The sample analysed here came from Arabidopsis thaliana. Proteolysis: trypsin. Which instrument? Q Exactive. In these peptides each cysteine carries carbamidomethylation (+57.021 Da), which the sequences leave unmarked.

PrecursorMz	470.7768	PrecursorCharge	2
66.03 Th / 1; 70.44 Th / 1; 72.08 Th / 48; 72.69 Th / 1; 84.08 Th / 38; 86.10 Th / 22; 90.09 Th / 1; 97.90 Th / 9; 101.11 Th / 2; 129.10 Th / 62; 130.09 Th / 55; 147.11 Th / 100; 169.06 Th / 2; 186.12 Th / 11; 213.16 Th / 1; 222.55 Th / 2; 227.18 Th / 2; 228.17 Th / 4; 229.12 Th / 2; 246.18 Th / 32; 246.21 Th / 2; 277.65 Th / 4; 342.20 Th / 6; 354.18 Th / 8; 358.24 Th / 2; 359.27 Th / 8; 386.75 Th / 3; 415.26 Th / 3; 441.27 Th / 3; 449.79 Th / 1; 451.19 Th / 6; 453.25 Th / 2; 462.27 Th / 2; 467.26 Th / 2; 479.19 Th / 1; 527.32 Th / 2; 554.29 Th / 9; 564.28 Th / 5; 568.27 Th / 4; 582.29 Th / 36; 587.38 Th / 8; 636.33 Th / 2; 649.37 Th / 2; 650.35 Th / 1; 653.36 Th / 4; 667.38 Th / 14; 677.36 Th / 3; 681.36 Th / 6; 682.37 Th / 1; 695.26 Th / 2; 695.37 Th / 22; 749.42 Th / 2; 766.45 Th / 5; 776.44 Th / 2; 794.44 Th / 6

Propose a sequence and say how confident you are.
[Gln->pyro-Glu]-QGGKDILVK
Confidence in the match: very strong, 99%

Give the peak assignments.
y1	147.11
y1-H2O	129.10
y1-NH3	130.09
V immonium	72.08
K-NH3 immonium	84.08
b6	582.29
y2	246.18
L/I immonium	86.10
b7	695.37
a7	667.38
internal GK	186.12
a6	554.29
y3	359.27
y5	587.38
b4	354.18
b5-H2O	451.19
b8	794.44
internal DIL	342.20
b6-H2O	564.28
a8	766.45
y2-H2O	228.17
b7-H2O	677.36
y7²⁺	386.75
y8²⁺	415.26
internal DILV	441.27
internal IL	227.18
y6²⁺	358.24
internal DI	229.12
b2	169.06
K immonium	101.11
b8-H2O	776.44
internal LV	213.16

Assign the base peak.
m/z 147.11 represents y1, namely the last residue (K), charge 1+.

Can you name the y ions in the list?
y1, y2, y3, y5, y6, y7 and y8.

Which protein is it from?
Phospholipase D alpha 1 (PLDALPHA1, Q38882), residues 431 to 439; the same sequence is also encoded elsewhere (other genes: 5).